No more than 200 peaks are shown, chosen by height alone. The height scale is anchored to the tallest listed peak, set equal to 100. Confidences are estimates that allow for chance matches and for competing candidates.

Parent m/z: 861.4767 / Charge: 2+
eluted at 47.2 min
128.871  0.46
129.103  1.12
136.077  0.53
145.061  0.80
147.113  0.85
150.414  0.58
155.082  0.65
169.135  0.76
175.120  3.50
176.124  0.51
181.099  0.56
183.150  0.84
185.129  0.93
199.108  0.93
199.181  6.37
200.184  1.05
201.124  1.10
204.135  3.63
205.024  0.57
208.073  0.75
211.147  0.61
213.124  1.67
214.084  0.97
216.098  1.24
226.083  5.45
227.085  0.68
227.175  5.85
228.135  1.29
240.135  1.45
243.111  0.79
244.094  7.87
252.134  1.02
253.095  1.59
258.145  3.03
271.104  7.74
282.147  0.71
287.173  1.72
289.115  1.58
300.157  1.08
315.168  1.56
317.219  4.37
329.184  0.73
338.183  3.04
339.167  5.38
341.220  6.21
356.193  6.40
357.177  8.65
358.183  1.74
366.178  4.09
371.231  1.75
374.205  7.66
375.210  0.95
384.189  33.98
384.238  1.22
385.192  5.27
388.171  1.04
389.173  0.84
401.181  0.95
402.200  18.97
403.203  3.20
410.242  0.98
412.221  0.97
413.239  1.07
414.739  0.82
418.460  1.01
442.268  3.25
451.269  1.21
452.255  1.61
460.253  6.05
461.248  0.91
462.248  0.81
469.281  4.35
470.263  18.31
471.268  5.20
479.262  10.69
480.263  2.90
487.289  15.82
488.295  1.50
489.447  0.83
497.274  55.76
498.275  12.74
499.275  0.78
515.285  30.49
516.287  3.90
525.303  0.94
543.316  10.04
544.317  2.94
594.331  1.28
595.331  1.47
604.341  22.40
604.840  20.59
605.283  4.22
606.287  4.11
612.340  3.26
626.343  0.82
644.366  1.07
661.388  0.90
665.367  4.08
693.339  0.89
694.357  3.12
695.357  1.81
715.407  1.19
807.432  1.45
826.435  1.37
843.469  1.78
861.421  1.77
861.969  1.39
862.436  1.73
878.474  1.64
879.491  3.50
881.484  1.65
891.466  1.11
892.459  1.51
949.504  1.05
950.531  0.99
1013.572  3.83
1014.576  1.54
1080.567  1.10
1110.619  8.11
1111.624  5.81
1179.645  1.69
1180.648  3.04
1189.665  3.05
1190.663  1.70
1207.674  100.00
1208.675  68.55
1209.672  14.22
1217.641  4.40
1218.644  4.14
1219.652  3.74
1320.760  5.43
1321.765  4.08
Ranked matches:
1. SGSGLLPPGLQATPELGK [very high, 99%]
Modified residues: none | Calculated monoisotopic mass: 1720.9359 Da | Precursor error: +1.7 ppm | Protein: Tectonin beta-propeller repeat-containing protein 2 (TECPR2, O15040) | Species: Homo sapiens | Precursor neutral mass: 1720.939 Da
Peak annotations:
| m/z | ion |
|---|---|
| 129.103 | y1-H2O |
| 145.061 | b2 |
| 147.113 | y1 |
| 155.082 | PG internal |
| 181.099 | TP-H2O internal |
| 183.150 | LP-CO internal |
| 199.108 | TP internal |
| 199.181 | LL-CO internal |
| 200.184 | LL-CO internal 13C |
| 204.135 | y2 |
| 211.147 | LP internal |
| 214.084 | b3-H2O |
| 227.175 | LL internal |
| 240.135 | SGL-H2O internal |
| 252.134 | PPG internal |
| 258.145 | SGL internal |
| 271.104 | b4-H2O |
| 282.147 | ELG-H2O internal |
| 289.115 | b4 |
| 300.157 | ELG internal |
| 315.168 | GSGL internal |
| 317.219 | y3 |
| 371.231 | SGLL internal |
| 374.205 | a5 |
| 375.210 | a5 13C |
| 384.189 | b5-H2O |
| 385.192 | b5-H2O 13C |
| 402.200 | b5 |
| 403.203 | b5 13C |
| 470.263 | y9-NH3++ |
| 487.289 | a6 |
| 488.295 | a6 13C |
| 497.274 | b6-H2O |
| 498.275 | b6-H2O 13C |
| 499.275 | b6-H2O 13C2 |
| 515.285 | b6 |
| 516.287 | b6 13C |
| 525.303 | y5-H2O |
| 543.316 | y5 |
| 544.317 | y5 13C |
| 594.331 | b7-H2O |
| 595.331 | y12-H2O++ |
| 604.341 | y12++ |
| 604.840 | y12++ 13C |
| 612.340 | b7 |
| 644.366 | y6 |
| 715.407 | y7 |
| 826.435 | y8-NH3 |
| 843.469 | y8 |
| 879.491 | b10 |
| 1013.572 | y10 |
| 1014.576 | y10 13C |
| 1110.619 | y11 |
| 1111.624 | y11 13C |
| 1179.645 | b13 |
| 1189.665 | y12-H2O |
| 1190.663 | y12-H2O 13C |
| 1207.674 | y12 |
| 1208.675 | y12 13C |
| 1209.672 | y12 13C2 |
| 1320.760 | y13 |
| 1321.765 | y13 13C |

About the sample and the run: In terms of species, the sample is from Homo sapiens. Fragmentation | HCD.